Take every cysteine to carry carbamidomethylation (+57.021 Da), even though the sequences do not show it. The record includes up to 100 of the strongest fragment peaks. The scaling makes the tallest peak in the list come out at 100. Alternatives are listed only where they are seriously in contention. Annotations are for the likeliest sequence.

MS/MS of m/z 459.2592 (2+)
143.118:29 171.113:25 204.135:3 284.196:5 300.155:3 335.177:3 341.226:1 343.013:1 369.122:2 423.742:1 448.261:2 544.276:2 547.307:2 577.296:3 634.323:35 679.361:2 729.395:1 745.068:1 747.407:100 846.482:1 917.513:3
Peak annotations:
204.135	y2 +GK
335.177	y3 +M
448.261	y4 +L
577.296	y5 +E
634.323	y6 +G
747.407	y7 +L
846.482	y8 +V
423.742	y8²⁺
171.113	b2 +AV
284.196	b3 +L
729.395	y7-H2O
143.118	a2
917.513	precursor
300.155	internal-LGE
Interpretation: AVLGELMGK (99%)
Precursor mass error: -1.5 ppm | Explained intensity: 95% | Backbone bonds with an ion: 7 of 8 | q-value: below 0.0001 | Neutral mass: 916.504 Da | Order not shown by the fragments: G8-K9

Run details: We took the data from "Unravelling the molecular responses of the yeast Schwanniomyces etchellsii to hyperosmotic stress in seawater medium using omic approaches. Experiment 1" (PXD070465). The sample: organism: Schwanniomyces etchellsii; strain: CECT 11406; material: yeast cells. The peptides come from proteins digested with trypsin. Tandem mass spectra were obtained on TripleTOF 6600+.